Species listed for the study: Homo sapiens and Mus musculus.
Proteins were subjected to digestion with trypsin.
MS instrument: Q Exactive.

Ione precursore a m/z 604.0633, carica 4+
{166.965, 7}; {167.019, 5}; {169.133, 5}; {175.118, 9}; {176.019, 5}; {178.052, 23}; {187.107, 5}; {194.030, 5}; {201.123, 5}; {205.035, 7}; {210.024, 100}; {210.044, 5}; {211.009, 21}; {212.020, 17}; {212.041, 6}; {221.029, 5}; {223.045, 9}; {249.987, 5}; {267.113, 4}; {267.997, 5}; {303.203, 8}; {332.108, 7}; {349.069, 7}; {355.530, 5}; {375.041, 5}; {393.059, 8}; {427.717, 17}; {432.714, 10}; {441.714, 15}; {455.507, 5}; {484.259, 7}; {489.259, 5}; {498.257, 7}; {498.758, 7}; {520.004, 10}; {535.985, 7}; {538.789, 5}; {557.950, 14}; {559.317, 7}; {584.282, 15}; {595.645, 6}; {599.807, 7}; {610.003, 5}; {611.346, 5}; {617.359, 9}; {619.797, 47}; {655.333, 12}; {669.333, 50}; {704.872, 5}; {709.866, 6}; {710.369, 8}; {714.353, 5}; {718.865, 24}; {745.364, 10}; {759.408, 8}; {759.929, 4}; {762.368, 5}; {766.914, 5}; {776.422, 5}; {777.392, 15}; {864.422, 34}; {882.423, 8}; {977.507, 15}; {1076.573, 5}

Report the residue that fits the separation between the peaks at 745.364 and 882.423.
The interval measures 137.059 and matches histidine (H), residue mass 137.059.

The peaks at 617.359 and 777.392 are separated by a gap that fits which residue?
Delta = 160.033; match: cysteine (C) with carbamidomethylation (residue mass 160.031).

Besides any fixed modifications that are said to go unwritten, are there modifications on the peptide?
Yes, it carries carbamidomethylation on C2 and carbamidomethylation on C16.

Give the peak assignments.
{"303.203": "y3", "617.359": "y6", "777.392": "y7", "864.422": "y8", "432.714": "y8^2", "977.507": "y9", "489.259": "y9^2", "1076.573": "y10", "538.789": "y10^2", "709.866": "y14^2", "745.364": "b6", "882.423": "b7", "441.714": "b7^2", "498.257": "b8^2", "584.282": "b10^2", "619.797": "b11^2", "669.333": "b12^2", "718.865": "b13^2", "599.807": "precursor-17^4", "201.123": "int. LS", "498.758": "b8^2 M+1", "710.369": "y14^2 M+1"}

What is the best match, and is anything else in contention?
IC(cam)RDLSHIGDAVVISC(cam)AKDGVK
Match confidence: 99%
Lower-ranked matches: none

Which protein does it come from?
Proliferating cell nuclear antigen (PCNA, P12004, Homo sapiens), residues 147 to 168.

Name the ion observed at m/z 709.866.
The identity of the m/z 709.866 peak is y14^2: the last 14 residues (GDAVVISCAKDGVK), charge 2+.

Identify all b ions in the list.
b6, b7, b8, b10, b11, b12 and b13.

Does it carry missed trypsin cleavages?
The missed-cleavage count is 2, with no cut after R3 and K18.